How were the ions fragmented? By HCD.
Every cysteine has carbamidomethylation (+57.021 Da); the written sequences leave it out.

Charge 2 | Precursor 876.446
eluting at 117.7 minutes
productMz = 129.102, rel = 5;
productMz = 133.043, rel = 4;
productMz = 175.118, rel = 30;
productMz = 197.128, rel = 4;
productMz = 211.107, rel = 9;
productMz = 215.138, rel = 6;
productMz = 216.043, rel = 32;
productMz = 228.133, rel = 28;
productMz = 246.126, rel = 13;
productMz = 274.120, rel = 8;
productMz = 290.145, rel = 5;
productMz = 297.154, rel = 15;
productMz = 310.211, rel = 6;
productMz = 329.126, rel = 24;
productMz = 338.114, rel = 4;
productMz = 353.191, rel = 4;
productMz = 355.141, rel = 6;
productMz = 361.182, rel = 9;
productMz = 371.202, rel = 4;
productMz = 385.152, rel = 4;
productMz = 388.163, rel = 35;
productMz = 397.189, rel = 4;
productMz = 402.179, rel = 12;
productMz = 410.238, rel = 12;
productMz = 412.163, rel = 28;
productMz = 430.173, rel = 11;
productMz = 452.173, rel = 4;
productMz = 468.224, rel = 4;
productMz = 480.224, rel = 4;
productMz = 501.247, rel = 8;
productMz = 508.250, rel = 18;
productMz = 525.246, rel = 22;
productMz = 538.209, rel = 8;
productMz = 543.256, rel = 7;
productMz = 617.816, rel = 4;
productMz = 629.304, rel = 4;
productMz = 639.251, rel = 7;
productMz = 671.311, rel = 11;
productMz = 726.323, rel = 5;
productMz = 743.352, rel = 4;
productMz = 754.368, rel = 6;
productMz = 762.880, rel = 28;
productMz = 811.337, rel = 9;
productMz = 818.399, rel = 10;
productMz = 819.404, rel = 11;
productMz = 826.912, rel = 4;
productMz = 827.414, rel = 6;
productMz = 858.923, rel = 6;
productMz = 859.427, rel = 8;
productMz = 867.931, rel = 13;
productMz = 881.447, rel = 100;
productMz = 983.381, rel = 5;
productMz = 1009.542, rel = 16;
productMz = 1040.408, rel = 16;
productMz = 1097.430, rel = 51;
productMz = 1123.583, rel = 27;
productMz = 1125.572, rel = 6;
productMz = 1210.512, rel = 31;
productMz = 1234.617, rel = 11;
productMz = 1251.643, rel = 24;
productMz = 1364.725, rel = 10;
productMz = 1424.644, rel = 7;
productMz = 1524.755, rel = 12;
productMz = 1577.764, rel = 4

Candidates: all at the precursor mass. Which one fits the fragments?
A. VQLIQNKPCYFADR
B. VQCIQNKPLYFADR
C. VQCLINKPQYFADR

Candidate B, VQCIQNKPLYFADR.

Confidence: 99%
What each peak is:
881.447  y7
388.163  b3
175.118  y1
762.880  y12(2+)
228.133  b2
1123.583  y9
1251.643  y10
508.250  y4
1009.542  y8
867.931  parent-17(2+)
246.126  CI-28 internal
402.179  QCI internal
1524.755  y12
671.311  y5
1234.617  y10-17
818.399  y13-17(2+)
1364.725  y11
361.182  y3
211.107  b2-17
274.120  CI internal
501.247  b4
754.368  y12-17(2+)
827.414  y13(2+) iso1
290.145  y2
726.323  b6-17
1577.764  b13
629.304  b5
371.202  QNK internal
826.912  y13(2+)
617.816  y10-17(2+)
743.352  b6
133.043  imm. C(cam)